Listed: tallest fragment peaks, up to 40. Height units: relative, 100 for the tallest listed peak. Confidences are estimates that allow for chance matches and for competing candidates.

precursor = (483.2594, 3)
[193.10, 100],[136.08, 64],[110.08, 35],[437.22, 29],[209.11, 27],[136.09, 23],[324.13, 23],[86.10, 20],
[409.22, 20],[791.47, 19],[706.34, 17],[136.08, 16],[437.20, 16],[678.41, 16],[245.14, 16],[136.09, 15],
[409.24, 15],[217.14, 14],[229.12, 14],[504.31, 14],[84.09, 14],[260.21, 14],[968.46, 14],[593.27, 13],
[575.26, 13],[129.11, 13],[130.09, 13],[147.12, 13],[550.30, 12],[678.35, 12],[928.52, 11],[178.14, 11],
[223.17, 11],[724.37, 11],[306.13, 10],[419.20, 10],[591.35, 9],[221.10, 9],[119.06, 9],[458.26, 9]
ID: GYLDAHISSPFLK
Certainty: 99%
Modified residues: none
Formula: C68H102N16O19
Precursor error: +3.9 ppm
Share of listed intensity explained: 37%
Cleavages seen: 6 of 12
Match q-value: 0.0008
From protein: Outer membrane protein assembly factor BamA (bamA, O25369)
Stretches of unproven order: G1-Y2, L3-A5, P10-K13
Peak identities:
- imm. Y, 136.08
- a2, 193.10
- b2, 221.10
- int(DAH), 324.13
- int(AHIS), 409.22
- int(SSPF), 419.20
- int(LDAH), 437.22
- y4, 504.31
- y5, 591.35
- y6, 678.41
- y7, 791.47
- y8, 928.52

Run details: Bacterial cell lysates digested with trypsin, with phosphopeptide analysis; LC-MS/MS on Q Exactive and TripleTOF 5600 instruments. The sample: organism: Helicobacter pylori. The proteins had been digested by trypsin.